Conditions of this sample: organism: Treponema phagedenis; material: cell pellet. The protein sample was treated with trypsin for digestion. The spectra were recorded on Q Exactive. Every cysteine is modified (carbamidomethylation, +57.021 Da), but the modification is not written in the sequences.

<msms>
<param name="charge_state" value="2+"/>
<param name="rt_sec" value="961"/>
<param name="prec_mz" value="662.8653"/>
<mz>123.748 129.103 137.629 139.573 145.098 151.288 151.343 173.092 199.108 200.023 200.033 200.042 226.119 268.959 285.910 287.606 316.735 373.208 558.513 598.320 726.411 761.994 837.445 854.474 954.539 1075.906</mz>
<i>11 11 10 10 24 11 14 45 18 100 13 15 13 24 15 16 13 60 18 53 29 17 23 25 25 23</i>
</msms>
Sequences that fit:
1) TAAQVQKPQPEK: 0.90
Precursor error: +1.0 ppm
Share of listed intensity explained: 44%
Bond coverage: 5 of 11
Precursor neutral mass: 1323.716 Da
Interpreted peaks: 373.21 = y3; 598.32 = y5; 173.09 = b2; 726.41 = y6; 854.47 = y7; 145.10 = a2; 837.45 = y7-NH3; 226.12 = b3-H2O; 129.10 = y1-H2O